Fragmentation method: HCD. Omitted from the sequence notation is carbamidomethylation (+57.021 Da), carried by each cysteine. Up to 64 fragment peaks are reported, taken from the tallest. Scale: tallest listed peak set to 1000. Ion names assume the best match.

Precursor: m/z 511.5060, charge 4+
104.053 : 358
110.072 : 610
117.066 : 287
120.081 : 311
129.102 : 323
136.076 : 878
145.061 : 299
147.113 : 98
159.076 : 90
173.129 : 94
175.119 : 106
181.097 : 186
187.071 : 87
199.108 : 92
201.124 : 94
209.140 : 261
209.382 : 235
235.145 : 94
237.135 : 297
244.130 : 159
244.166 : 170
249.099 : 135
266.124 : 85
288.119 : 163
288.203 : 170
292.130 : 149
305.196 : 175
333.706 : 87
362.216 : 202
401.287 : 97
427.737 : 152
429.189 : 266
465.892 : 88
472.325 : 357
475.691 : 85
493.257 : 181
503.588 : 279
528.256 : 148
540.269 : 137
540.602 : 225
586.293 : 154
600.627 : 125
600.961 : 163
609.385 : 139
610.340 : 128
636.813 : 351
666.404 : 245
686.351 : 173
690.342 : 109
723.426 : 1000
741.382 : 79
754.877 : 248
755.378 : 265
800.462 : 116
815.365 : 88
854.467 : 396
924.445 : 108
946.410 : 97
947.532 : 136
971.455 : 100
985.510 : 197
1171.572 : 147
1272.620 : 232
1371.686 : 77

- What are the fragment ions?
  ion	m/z
y2	288.203
y3	401.287
y4	472.325
y5	609.385
y5++	305.196
y6	666.404
y6++	333.706
y7	723.426
y7++	362.216
y8	854.467
y8++	427.737
y9	985.510
y9++	493.257
y11	1171.572
y11++	586.293
y12	1272.620
y12++	636.813
y13	1371.686
y13++	686.351
y14++	754.877
y14+++	503.588
y16+++	600.627
b2	145.061
b3	244.130
a2	117.066
TG internal	159.076
VT-CO internal	173.129
GE internal	187.071
VT internal	201.124
HV-CO internal	209.140
HV internal	237.135
QH internal	266.124
TGE internal	288.119
YQ internal	292.130
YQH internal	429.189
VYQH internal	528.256
imm. M	104.053
imm. H	110.072
imm. Y	136.076
y16+++ isotope	600.961
y14++ isotope	755.378

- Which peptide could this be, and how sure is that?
  SGVYQHVTGEMMGGHAIRI
How sure: very strong
Not ruled out: none

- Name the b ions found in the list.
  b2 and b3.

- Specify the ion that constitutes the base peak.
  The m/z 723.426 peak is y7, meaning the last 7 residues (GGHAIRI), charge 1+.

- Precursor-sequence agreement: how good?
  The error is +6.0 ppm relative to the theoretical m/z of 511.5029.

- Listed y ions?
  y2, y3, y4, y5, y6, y7, y8, y9, y11, y12, y13, y14 and y16.